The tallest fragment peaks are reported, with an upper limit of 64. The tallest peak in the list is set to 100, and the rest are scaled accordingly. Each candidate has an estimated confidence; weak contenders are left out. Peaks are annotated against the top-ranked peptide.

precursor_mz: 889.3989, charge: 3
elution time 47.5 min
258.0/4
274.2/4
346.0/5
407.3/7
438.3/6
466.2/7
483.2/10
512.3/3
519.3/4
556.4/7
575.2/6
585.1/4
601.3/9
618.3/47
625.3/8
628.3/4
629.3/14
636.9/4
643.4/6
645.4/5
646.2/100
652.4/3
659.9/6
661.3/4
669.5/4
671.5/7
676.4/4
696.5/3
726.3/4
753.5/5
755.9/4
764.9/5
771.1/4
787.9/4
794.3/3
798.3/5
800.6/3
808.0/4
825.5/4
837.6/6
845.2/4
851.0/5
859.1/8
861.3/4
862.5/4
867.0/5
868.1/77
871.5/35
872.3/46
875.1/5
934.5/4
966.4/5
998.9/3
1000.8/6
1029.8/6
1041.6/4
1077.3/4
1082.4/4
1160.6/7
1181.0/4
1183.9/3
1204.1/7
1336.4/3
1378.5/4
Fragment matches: 753.5 (y8), 1160.6 (y11 +C(cam)SC(cam)), 556.4 (b5), 671.5 (b6 +D), 618.3 (b10(2+)), 643.4 (a6)
Top candidate: (cam)-GAVRDDC(cam)EQM(ox)TGLC(cam)SC(cam)KPGVAGPK
Reliability: 30%
Other contenders: none

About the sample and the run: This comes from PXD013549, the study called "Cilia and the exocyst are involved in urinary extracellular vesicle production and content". Species sampled: Canis lupus familiaris. Experimental condition: strain: MDCK; material: extracellular vesicles from conditioned medium; medium: MEM with 5% exosome-depleted FBS; extract: ultracentrifugation pellet, tryptic digest. The digesting enzyme was trypsin. Measured on LTQ Orbitrap Elite. Fragments were measured at unit resolution, so match them within 0.5 m/z.